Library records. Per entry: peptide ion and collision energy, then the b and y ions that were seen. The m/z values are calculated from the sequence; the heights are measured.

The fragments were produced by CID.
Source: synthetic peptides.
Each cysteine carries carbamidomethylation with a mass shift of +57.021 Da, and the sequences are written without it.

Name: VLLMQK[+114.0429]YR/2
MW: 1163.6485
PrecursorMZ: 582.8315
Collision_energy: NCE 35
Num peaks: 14
175.119 50 y1
213.160 240 b2
326.244 240 b3
338.182 210 y2
354.693 80 y4^2
420.213 70 y5^2
457.284 60 b4
476.755 999 y6^2
533.297 190 y7^2
708.379 519 y4
827.481 120 b6
839.419 559 y5
952.503 430 y6
990.544 90 b7

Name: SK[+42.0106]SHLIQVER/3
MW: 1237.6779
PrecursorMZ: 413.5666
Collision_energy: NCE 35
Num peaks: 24
175.119 40 y1
241.622 10 b4^2
258.145 130 b2
266.148 30 y4^2
298.164 120 b5^2
304.162 80 y2
322.690 70 y5^2
345.177 60 b3
354.706 210 b6^2
379.232 40 y6^2
403.230 290 y3
418.735 20 b7^2
447.761 30 y7^2
468.269 30 b8^2
482.236 220 b4
491.277 999 y8^2
531.289 529 y4
532.790 110 b9^2
576.330 70 y9^2
595.320 200 b5
644.373 120 y5
708.404 70 b6
757.457 50 y6
836.462 20 b7

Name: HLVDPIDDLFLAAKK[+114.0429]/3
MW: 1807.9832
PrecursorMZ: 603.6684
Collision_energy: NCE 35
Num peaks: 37
230.648 10 y3^2
233.126 50 b4^2
251.150 40 b2
261.156 180 y1
322.708 50 y5^2
338.195 90 b6^2
350.219 20 b3
389.251 190 y2
396.242 140 y6^2
452.784 20 y7^2
453.222 130 b8^2
460.288 579 y3
465.246 80 b4
510.298 460 y8^2
531.325 999 y4
562.298 70 b5
567.811 30 y9^2
583.298 460 b10^2
639.840 300 b11^2
644.409 749 y5
672.880 80 y11^2
675.382 509 b6
710.877 80 b13^2
730.393 20 y12^2
774.925 10 b14^2
779.927 130 y13^2
790.409 50 b7
791.477 490 y6
836.469 20 y14^2
904.561 20 y7
905.436 490 b8
1018.520 430 b9
1019.588 200 y8
1134.615 20 y9
1165.589 180 b10
1278.673 10 b11
1420.747 30 b13

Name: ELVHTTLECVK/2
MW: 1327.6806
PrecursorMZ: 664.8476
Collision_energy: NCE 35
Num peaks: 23
243.134 100 b2
246.181 14 y2
342.202 29 b3
406.212 114 y3
462.245 71 b8^2
479.261 185 b4
494.250 913 y8^2
535.254 585 y4
542.261 14 b9^2
543.784 471 y9^2
580.309 143 b5
591.795 57 b10^2
600.326 114 y10^2
648.339 200 y5
681.357 29 b6
749.386 485 y6
794.441 86 b7
850.434 999 y7
923.483 128 b8
987.493 585 y8
1083.514 71 b9
1086.561 86 y9
1182.582 114 b10

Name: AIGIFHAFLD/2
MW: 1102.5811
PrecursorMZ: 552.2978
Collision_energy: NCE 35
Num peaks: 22
185.128 130 b2
242.150 60 b3
247.129 200 y2
355.234 110 b4
355.703 20 b7^2
375.184 180 y6^2
394.197 60 y3
429.237 290 b8^2
431.727 20 y7^2
460.237 180 y8^2
465.234 140 y4
485.779 999 b9^2
502.302 280 b5
516.779 310 y9^2
602.293 80 y5
639.361 50 b6
710.398 130 b7
749.362 300 y6
857.467 889 b8
862.446 40 y7
919.467 899 y8
970.551 320 b9

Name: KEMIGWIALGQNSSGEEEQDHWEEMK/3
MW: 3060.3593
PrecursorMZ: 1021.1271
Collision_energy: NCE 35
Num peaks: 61
373.189 20 b6^2
389.185 80 b3
407.196 60 y3
430.192 30 y6^2
487.705 10 y7^2
502.269 100 b4
536.238 110 y4
551.735 10 y8^2
559.291 80 b5
614.331 20 b11^2
616.256 60 y9^2
671.353 10 b12^2
680.777 50 y10^2
714.869 80 b13^2
722.318 230 y5
745.370 180 b6
758.385 30 b14^2
773.809 50 y12^2
786.896 40 b15^2
817.325 130 y13^2
851.417 30 b16^2
858.454 290 b7
859.377 500 y6
860.841 280 y14^2
915.938 50 b17^2
917.863 100 y15^2
929.491 320 b8
974.404 230 y7
980.459 60 b18^2
981.892 90 y16^2
1010.403 599 y17^2
1042.575 290 b9
1044.489 90 b19^2
1066.945 490 y18^2
1099.597 90 b10
1102.002 60 b20^2
1102.462 999 y8
1159.005 649 y20^2
1170.532 130 b21^2
1227.655 110 b11
1231.505 140 y9
1252.045 260 y21^2
1263.571 140 b22^2
1280.556 689 y22^2
1328.093 60 b23^2
1337.098 250 y23^2
1341.698 80 b12
1360.547 130 y10
1392.614 420 b24^2
1402.618 310 y24^2
1428.730 50 b13
1489.590 30 y11
1546.611 90 y12
1572.784 10 b15
1633.643 60 y13
1701.827 60 b16
1720.676 50 y14
1830.869 30 b17
1834.719 20 y15
1959.912 10 b18
1962.777 10 y16